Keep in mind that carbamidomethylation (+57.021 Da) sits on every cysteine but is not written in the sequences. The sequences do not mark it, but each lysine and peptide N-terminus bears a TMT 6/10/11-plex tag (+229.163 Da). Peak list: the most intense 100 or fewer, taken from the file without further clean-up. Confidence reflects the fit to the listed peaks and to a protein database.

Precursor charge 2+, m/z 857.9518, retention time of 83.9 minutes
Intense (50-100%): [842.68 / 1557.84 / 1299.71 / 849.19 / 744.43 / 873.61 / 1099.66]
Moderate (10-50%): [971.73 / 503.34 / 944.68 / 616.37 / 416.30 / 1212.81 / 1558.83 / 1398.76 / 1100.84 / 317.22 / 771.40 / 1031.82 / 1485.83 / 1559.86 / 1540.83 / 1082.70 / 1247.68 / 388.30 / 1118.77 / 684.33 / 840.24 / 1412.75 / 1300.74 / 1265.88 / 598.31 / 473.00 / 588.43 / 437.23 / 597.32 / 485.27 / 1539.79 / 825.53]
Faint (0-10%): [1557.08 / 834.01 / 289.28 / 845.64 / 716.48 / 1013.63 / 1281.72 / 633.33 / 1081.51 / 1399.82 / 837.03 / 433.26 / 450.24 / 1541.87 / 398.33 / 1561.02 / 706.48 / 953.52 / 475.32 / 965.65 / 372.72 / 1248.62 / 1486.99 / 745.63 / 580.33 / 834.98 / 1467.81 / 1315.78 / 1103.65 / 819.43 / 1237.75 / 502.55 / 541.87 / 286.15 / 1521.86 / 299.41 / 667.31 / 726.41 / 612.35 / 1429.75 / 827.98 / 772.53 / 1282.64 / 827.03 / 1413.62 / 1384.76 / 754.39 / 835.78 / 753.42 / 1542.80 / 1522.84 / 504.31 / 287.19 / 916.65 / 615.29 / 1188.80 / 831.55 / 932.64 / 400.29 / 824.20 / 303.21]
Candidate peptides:
  SVSLQEASSFFQR	almost certain
Mods: only the fixed ones
Calculated mass: 1713.8889 Da
Precursor mass error: +0.1 ppm
Matched intensity: 75%
Cleavages seen: 12 of 12
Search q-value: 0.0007
Source protein: Proline-rich protein 4 (PRR4, Q16378)
Protein positions: 109-121
Protein's organism: Homo sapiens
Order not shown by the fragments: none
Marked peaks: 842.68 is y(7), 1299.71 is y(11), 849.19 is parent-H2O 2+, 744.43 is b(5), 873.61 is b(6), 1099.66 is y(9), 971.73 is y(8), 503.34 is b(3), 944.68 is b(7), 616.37 is b(4), 416.30 is b(2), 1212.81 is y(10), 1398.76 is y(12), 1100.84 is y(9) isotope, 317.22 is b(1), 771.40 is y(6), 1031.82 is b(8), 1540.83 is b(12), 1082.70 is y(9)-NH3, 1247.68 is b(10)-H2O, 388.30 is a(2), 1118.77 is b(9), 684.33 is y(5), 1412.75 is b(11), 1300.74 is y(11) isotope, 1265.88 is b(10), 598.31 is b(4)-H2O, 588.43 is a(4), 597.32 is y(4), 485.27 is b(3)-H2O, 825.53 is y(7)-NH3, 289.28 is a(1), 716.48 is a(5), 1013.63 is b(8)-H2O, 1281.72 is y(11)-H2O, 1081.51 is y(9)-H2O, 1399.82 is y(12) isotope, 433.26 is y(3)-NH3, 450.24 is y(3), 1541.87 is b(12) isotope, 398.33 is b(2)-H2O, 953.52 is y(8)-H2O, 475.32 is a(3), 580.33 is y(4)-NH3, 1237.75 is a(10), 286.15 is y(2)-NH3, 667.31 is y(5)-NH3, 726.41 is b(5)-H2O, 772.53 is y(6) isotope, 1413.62 is b(11) isotope, 1384.76 is a(11), 754.39 is y(6)-NH3, 753.42 is y(6)-H2O, 504.31 is b(3) isotope, 303.21 is y(2)

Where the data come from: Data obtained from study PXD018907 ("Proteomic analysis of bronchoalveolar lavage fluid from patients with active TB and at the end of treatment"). Organism: Homo sapiens. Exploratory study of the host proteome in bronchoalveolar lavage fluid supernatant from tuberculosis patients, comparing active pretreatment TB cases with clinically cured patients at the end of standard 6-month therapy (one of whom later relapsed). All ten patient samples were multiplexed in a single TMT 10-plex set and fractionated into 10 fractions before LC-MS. Sample details: material: bronchoalveolar lavage fluid supernatant; mixed groups: active TB pretreatment and end of treatment in one TMT set; extract: albumin and IgG depleted, C18 StageTip fractionated peptides; fraction: fraction 6. The peptides come from proteins digested with trypsin. MS/MS on Orbitrap Fusion Lumos, fragmentation by CID. Fragment m/z values are accurate only to about 0.5.